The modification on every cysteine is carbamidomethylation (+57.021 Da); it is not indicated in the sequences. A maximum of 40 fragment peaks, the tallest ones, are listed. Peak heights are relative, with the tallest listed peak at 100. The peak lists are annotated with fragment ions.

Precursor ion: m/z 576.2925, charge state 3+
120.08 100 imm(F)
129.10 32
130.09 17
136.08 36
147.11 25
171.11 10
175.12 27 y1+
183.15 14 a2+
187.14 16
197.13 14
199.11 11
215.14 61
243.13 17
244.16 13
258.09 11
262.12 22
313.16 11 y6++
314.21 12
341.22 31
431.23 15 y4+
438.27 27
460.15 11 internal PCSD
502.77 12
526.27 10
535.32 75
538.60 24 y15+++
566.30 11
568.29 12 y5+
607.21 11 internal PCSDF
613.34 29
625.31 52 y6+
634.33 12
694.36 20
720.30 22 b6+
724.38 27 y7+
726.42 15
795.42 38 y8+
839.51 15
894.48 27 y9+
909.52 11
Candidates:
* LPCSDFIVAVGHNAAR (confident, 99%)
Modifications: only the fixed ones | Chemical formula: C75H119N23O22S | Theoretical neutral mass: 1725.8621 Da | Precursor error: -3.7 ppm | Explained intensity: 41% | Cleavages seen: 9 of 15 | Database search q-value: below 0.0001 | Precursor neutral mass: 1725.856 Da
Probably mixed in: ELFNIPPPPK, 2+, precursor 576.33. Ions: y1+ 147.11, b2+ 243.13, y2+ 244.16, y3+ 341.22, y4+ 438.27, y5+ 535.32, y8+ 909.52

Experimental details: Biological source: Sparus aurata. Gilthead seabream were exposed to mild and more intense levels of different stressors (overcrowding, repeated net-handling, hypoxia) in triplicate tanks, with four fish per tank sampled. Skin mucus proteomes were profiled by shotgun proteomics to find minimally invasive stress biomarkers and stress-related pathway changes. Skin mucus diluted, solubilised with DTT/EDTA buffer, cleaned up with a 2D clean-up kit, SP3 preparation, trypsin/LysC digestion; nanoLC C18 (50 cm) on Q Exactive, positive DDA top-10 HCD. Recorded for this sample: material: skin mucus; treatment: hypoxia. Protease used: trypsin. MS instrument: Q Exactive.